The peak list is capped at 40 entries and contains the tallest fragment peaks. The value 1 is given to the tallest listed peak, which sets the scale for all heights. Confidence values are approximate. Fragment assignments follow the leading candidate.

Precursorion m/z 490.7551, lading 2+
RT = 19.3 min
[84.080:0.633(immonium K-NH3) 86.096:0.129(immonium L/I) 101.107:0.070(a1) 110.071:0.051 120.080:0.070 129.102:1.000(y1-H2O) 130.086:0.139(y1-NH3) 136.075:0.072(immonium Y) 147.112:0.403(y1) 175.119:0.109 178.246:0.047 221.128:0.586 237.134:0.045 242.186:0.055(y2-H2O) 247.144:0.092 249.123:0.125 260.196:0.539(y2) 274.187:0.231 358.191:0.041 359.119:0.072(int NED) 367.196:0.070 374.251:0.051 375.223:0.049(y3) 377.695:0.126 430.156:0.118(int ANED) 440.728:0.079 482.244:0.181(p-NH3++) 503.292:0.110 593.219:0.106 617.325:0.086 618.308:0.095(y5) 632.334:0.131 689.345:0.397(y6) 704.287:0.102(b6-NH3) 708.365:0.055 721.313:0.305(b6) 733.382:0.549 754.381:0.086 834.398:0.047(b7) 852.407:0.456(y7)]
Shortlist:
  KYANEDIK - high
PTMs: none | Precursor mass error: -1.8 ppm | Matched intensity: 63% | Bond coverage: 6 of 7 | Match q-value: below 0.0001 | Stretches of unproven order: N4-E5
Another precursor seems to contribute: TFTEEAKR (2+, m/z 491.25): 175.119 is y1; 249.123 is b2; 374.251 is y3; 503.292 is y4; 632.334 is y5; 733.382 is y6

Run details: Species sampled: Prevotella intermedia ATCC 25611 = DSM 20706. Conditions of this sample: strain: ATCC 25611. Proteins were subjected to digestion with trypsin. Instrument of acquisition: Orbitrap Fusion Lumos.